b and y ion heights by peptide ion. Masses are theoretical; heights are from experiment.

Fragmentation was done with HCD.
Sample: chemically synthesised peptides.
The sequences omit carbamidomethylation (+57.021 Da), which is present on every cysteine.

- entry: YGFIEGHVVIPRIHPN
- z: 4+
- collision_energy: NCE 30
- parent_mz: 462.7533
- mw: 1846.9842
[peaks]
133.061 (90) "y1+"
221.092 (210) "b2+"
230.114 (999) "y2+"
367.209 (10) "y6++"
368.160 (50) "b3+"
394.568 (50) "y10+++"
402.687 (10) "b7++"
413.575 (70) "y11+++"
423.751 (40) "y7++"
456.590 (110) "y12+++"
456.919 (90) "b12+++"
473.285 (70) "y8++"
494.284 (350) "y13+++"
494.614 (270) "b13+++"
522.819 (80) "y9++"
540.300 (20) "b14+++"
543.307 (190) "y14+++"
562.314 (450) "y15+++"
591.349 (130) "y10++"
619.859 (340) "y11++"
636.358 (30) "y5+"
684.381 (539) "y12++"
684.875 (410) "b12++"
733.410 (250) "y6+"
740.923 (290) "y13++"
741.417 (230) "b13++"
846.494 (80) "y7+"
945.563 (190) "y8+"
1044.631 (70) "y9+"
$$$$

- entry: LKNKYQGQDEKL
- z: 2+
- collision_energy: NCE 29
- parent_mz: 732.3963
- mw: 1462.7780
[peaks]
242.186 (333) "b2+"
260.197 (333) "y2+"
356.229 (166) "b3+"
389.239 (416) "y3+"
484.324 (166) "b4+"
504.266 (83) "y4+"
602.801 (166) "b10++"
611.807 (416) "y10++"
647.388 (166) "b5+"
666.849 (999) "b11++"
675.854 (666) "y11++"
689.346 (333) "y6+"
775.446 (250) "b6+"
817.405 (166) "y7+"
960.526 (83) "b8+"
980.468 (500) "y8+"
1075.553 (500) "b9+"
1108.563 (250) "y9+"
1204.596 (416) "b10+"
1222.606 (583) "y10+"
$$$$

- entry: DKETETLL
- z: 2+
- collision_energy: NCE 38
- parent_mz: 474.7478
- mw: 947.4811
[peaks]
132.102 (999) "y1+"
244.129 (190) "b2+"
245.186 (200) "y2+"
352.659 (20) "b6++"
373.172 (240) "b3+"
417.234 (10) "y7++"
474.219 (160) "b4+"
603.262 (130) "b5+"
704.310 (120) "b6+"
817.394 (20) "b7+"
$$$$

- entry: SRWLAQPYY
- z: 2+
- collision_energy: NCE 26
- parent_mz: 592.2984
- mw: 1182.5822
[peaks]
182.081 (100) "y1+"
244.140 (20) "b2+"
345.145 (70) "y2+"
371.703 (110) "b6++"
420.230 (190) "b7++"
442.197 (420) "y3+"
501.761 (40) "b8++"
543.304 (60) "b4+"
570.256 (20) "y4+"
614.341 (120) "b5+"
742.399 (999) "b6+"
1002.516 (120) "b8+"
$$$$

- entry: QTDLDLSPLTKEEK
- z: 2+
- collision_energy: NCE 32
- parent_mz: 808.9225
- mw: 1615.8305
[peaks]
147.113 (90) "y1+"
230.114 (160) "b2+"
276.155 (130) "y2+"
345.140 (160) "b3+"
405.198 (110) "y3+"
422.742 (50) "y7++"
458.225 (40) "b4+"
466.258 (30) "y8++"
522.800 (30) "y9++"
533.293 (210) "y4+"
573.251 (100) "b5+"
580.314 (40) "y10++"
634.341 (240) "y5+"
636.856 (70) "y11++"
686.336 (30) "b6+"
694.369 (50) "y12++"
735.870 (50) "b13++"
744.893 (60) "y13++"
747.425 (50) "y6+"
773.368 (30) "b7+"
844.477 (999) "y7+"
931.509 (709) "y8+"
1044.594 (390) "y9+"
1159.620 (400) "y10+"
1272.705 (140) "y11+"
1341.690 (10) "b12+"
1387.731 (220) "y12+"
1470.732 (20) "b13+"
1488.779 (50) "y13+"
$$$$

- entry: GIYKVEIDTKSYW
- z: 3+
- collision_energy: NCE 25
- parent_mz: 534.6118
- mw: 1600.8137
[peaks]
171.113 (170) "b2+"
205.097 (170) "y1+"
334.176 (20) "b3+"
342.671 (10) "y5++"
345.695 (20) "b6++"
368.160 (30) "y2+"
400.185 (10) "y6++"
456.727 (20) "y7++"
561.340 (30) "b5+"
583.287 (50) "y4+"
617.838 (20) "b11++"
634.830 (100) "y10++"
684.335 (140) "y5+"
690.382 (300) "b6+"
699.369 (50) "b12++"
716.361 (999) "y11++"
799.362 (220) "y6+"
803.466 (30) "b7+"
912.446 (50) "y7+"
918.493 (30) "b8+"
1041.489 (50) "y8+"
1140.557 (70) "y9+"
$$$$

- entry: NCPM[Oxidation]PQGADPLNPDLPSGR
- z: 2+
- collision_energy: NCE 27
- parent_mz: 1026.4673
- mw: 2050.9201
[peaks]
275.081 (100) "b2+"
372.134 (30) "b3+"
416.225 (490) "y4+"
519.169 (150) "b4+"
529.309 (220) "y5+"
741.389 (549) "y7+"
767.386 (390) "y15++"
801.302 (20) "b7+"
855.432 (100) "y8+"
872.339 (60) "b8+"
889.431 (999) "y17++"
969.446 (80) "y18++"
987.366 (90) "b9+"
1065.569 (480) "y10+"
1180.596 (140) "y11+"
1197.503 (60) "b11+"
1251.633 (30) "y12+"
1308.654 (150) "y13+"
1311.546 (130) "b12+"
1533.766 (480) "y15+"
1636.709 (30) "b15+"
1777.854 (70) "y17+"
$$$$

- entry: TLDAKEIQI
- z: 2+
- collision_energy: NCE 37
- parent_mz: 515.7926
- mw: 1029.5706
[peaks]
132.102 (557) "y1+"
215.139 (999) "b2+"
260.160 (173) "y2+"
330.166 (500) "b3+"
373.245 (58) "y3+"
401.203 (211) "b4+"
529.298 (461) "b5+"
630.382 (173) "y5+"
658.341 (615) "b6+"
701.419 (135) "y6+"
771.425 (211) "b7+"
816.446 (346) "y7+"
899.483 (38) "b8+"
$$$$

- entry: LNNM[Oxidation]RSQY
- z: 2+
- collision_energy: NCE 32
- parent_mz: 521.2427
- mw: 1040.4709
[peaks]
182.081 (569) "y1+"
228.134 (440) "b2+"
310.140 (80) "y2+"
342.177 (80) "b3+"
366.677 (80) "b6++"
430.706 (160) "b7++"
464.701 (200) "y7++"
553.273 (250) "y4+"
700.308 (280) "y5+"
814.351 (999) "y6+"
860.404 (160) "b7+"
928.394 (759) "y7+"
$$$$

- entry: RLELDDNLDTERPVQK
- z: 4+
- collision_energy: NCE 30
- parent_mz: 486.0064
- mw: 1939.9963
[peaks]
147.113 (10) "y1+"
270.192 (120) "b2+"
314.200 (450) "y5++"
378.722 (30) "y6++"
399.235 (490) "b3+"
429.246 (260) "y7++"
485.254 (20) "b8++"
486.759 (999) "y8++"
512.319 (280) "b4+"
543.301 (140) "y9++"
600.323 (40) "y10++"
627.394 (919) "y5+"
657.836 (10) "y11++"
742.373 (330) "b6+"
756.436 (100) "y6+"
856.416 (430) "b7+"
972.511 (40) "y8+"
$$$$

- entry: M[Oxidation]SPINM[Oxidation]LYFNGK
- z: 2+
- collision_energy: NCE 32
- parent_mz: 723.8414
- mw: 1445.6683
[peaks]
147.113 (100) "y1+"
204.134 (470) "y2+"
235.075 (719) "b2+"
318.177 (539) "y3+"
332.127 (110) "b3+"
445.212 (100) "b4+"
465.246 (679) "y4+"
501.739 (50) "y8++"
558.281 (30) "y9++"
559.254 (50) "b5+"
606.808 (999) "y10++"
628.309 (619) "y5+"
650.324 (40) "y11++"
706.290 (40) "b6+"
741.393 (350) "y6+"
819.374 (30) "b7+"
888.428 (180) "y7+"
1002.471 (679) "y8+"
1115.555 (160) "y9+"
1212.608 (400) "y10+"
1299.640 (40) "y11+"
$$$$

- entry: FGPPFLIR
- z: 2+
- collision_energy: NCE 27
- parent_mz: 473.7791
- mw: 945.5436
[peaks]
175.119 (10) "y1+"
205.097 (40) "b2+"
323.208 (80) "y5++"
371.734 (999) "y6++"
400.245 (20) "y7++"
401.287 (10) "y3+"
548.355 (30) "y4+"
645.408 (300) "y5+"
742.461 (90) "y6+"
799.482 (80) "y7+"
$$$$

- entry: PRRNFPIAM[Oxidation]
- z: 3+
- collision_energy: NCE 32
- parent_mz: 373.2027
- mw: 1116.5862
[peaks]
166.053 (739) "y1+"
205.635 (60) "b3++"
237.090 (120) "y2+"
254.161 (80) "b2+"
262.656 (250) "b4++"
336.190 (749) "b5++"
384.717 (999) "b6++"
441.259 (689) "b7++"
476.777 (230) "b8++"
671.374 (40) "b5+"
768.426 (100) "b6+"
881.510 (30) "b7+"
$$$$